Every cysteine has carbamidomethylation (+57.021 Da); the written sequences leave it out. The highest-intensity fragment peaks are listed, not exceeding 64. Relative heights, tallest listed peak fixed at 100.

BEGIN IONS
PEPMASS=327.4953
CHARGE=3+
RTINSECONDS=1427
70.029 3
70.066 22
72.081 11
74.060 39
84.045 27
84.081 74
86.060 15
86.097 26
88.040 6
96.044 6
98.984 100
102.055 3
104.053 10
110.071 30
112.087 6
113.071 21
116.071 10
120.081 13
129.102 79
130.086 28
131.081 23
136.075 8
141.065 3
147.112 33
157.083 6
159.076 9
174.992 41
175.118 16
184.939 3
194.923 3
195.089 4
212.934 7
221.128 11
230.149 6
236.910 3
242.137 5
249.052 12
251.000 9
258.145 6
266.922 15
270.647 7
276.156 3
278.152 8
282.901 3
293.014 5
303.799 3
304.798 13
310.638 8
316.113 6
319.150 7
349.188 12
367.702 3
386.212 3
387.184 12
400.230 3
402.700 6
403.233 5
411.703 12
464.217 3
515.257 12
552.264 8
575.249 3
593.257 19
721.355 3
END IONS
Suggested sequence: GTTKEDAMK 99%
Theoretical neutral mass: 979.4644 Da | Bond coverage: 7 of 8 | Precursor neutral mass: 979.464 Da | Order taken from the database: G1-T2
Peak labels:
74.060  y1++
84.045  immonium E-H2O
84.081  immonium K-NH3
88.040  immonium D
102.055  immonium E
104.053  immonium M
129.102  y1-H2O+
130.086  y1-NH3+
131.081  a2+
141.065  b2-H2O+
147.112  y1+
159.076  b2+
278.152  y2+
316.113  int(EDA)
349.188  y3+
402.700  y7-H2O++
411.703  y7++
464.217  y4+
575.249  y5-H2O+
593.257  y5+
721.355  y6+

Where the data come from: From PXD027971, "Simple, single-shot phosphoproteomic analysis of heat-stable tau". Species in the dataset: Macaca mulatta and Rattus norvegicus. Sample details: material: dorsolateral prefrontal cortex; time: 28.6 years of age; age group: aged; extract: heat-stable fraction, total lysate (unenriched). Protease: trypsin. Tandem mass spectra were obtained on Q Exactive.